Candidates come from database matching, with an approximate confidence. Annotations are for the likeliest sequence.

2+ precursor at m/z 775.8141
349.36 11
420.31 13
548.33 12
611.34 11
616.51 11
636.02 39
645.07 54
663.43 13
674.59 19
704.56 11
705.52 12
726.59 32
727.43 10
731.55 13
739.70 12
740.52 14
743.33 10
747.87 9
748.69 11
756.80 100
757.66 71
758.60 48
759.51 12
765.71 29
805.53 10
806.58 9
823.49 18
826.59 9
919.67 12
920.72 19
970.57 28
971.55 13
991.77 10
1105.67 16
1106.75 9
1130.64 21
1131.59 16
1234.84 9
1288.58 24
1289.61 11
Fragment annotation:
ion	m/z
y2+	349.36
y3+	420.31
y4+	548.33
y9++	616.51
y10-H2O++	636.02
y10++	645.07
y5+	663.43
y11++	726.59
y6+	823.49
y7+	970.57
y7+ isotope	971.55
y8+	1130.64
b9+	1131.59
y10+	1288.58
y10+ isotope	1289.61
Match: VYGTC(+57.02)FC(+57.02)DQAC(+71.04)R
Probability: 0.70
Neutral mass: 1549.614 Da

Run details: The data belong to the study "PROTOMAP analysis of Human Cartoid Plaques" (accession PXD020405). Species sampled: Homo sapiens. Sample details: material: carotid atherosclerotic plaque tissue; clinical group: carotid atherosclerosis; method: SDS-PAGE in-gel tryptic digest, label-free LC-MS/MS; fraction: gel band 15. Protease for the digest: trypsin. These are CID spectra. Fragment m/z values are accurate only to about 0.5.